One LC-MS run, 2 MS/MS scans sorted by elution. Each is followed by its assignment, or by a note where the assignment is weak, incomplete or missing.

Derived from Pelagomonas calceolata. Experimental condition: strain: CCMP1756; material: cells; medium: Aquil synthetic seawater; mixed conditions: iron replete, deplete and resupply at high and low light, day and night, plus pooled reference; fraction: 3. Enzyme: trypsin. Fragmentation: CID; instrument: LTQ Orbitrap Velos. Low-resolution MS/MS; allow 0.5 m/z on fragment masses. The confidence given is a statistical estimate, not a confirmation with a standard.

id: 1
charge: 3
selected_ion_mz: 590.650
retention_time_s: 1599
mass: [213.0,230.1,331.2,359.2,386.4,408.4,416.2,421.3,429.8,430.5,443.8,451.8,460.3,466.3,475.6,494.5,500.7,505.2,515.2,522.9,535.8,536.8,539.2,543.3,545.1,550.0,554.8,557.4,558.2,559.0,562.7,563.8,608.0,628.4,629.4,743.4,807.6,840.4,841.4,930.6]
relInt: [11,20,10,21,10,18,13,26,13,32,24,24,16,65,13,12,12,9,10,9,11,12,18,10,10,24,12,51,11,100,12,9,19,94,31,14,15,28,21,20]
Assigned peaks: y4 (460.3) | y5 +P (557.4) | y6 +A (628.4) | y7 +D (743.4) | y8 +P (840.4) | b1 +(+229.16)-R (386.4) | b6 2+ (430.5) | b7 +A (930.6) | y5 13C (558.2) | y6 13C (629.4)
Hits:
  (+229.16)-RPSSTTAPDAPPTSR 0.95
Explained intensity: 34%; Bonds covered: 7 of 14; From protein: WW domain-containing protein (PECAL_6P11600, A0A8J2X4V2)

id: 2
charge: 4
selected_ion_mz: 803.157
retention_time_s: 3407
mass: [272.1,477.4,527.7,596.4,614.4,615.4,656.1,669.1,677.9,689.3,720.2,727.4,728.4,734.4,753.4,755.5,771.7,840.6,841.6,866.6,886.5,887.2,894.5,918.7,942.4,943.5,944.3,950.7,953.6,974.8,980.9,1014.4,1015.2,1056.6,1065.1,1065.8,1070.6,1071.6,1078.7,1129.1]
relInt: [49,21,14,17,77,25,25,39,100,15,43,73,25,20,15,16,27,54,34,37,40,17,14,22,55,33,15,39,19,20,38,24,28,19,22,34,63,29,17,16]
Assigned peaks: y2 +PR (272.1) | y6 (689.3) | y11 2+ (755.5) | y14 2+ +QFD (950.7) | y15 2+ +Q (1014.4) | y16 2+ +Q (1078.7) | y17 2+ +T (1129.1) | y17 3+ (753.4) | b4 (614.4) | b6 +PE (840.6) | b7 +L (953.6) | b7 2+ (477.4) | b10 2+ +TQQ (656.1) | b15 2+ (1065.1) | b4-H2O (596.4) | y13 2+ or b14 2+ (886.5) | b4 13C (615.4) | b6 13C (841.6)
Hits:
  (+229.16)-ALTVPELTQQQFDAK(+229.16)NMM(+15.99)C(+57.02)AADPR 0.55
  (+229.16)-ALTVPELTQQQFDAK(+229.16)NM(+15.99)MC(+57.02)AADPR 0.45
Localization is not certain.